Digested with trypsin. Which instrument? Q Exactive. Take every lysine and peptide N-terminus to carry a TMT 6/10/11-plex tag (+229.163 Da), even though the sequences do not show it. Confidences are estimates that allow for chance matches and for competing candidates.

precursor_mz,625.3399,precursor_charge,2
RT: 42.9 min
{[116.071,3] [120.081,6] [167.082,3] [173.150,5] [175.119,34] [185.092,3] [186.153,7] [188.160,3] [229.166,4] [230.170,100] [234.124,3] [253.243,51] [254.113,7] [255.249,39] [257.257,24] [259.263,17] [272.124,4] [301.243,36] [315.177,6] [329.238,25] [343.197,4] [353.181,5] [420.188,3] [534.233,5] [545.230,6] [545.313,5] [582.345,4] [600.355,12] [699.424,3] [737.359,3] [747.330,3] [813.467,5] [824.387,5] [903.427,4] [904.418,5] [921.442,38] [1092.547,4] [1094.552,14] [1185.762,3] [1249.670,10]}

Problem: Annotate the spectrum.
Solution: y1 at 175.119, y6 at 737.359, y7 at 824.387, y8 at 921.442, b1 at 329.238, b4 at 600.355, b5 at 699.424, b6 at 813.467, y3-NH3 at 420.188, y4-NH3 at 534.233, y8-H2O at 903.427, y8-NH3 at 904.418, b4-H2O at 582.345, a1 at 301.243, prec at 1249.670, PSS-H2O internal at 254.113, PSS internal at 272.124, imm. F at 120.081, intact tag at 230.170

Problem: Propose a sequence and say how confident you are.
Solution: VPSSVNFDR [0.99]

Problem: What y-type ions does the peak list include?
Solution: y1, y6, y7 and y8.

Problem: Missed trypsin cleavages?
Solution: No missed cleavages.

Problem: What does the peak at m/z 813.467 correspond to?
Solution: m/z 813.467 corresponds to b6, i.e. the first 6 residues (VPSSVN), charge 1+.

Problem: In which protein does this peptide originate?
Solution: 4-alpha-glucanotransferase (KIW84_052095, A0A9D5ABI3, Pisum sativum), residues 546 to 554.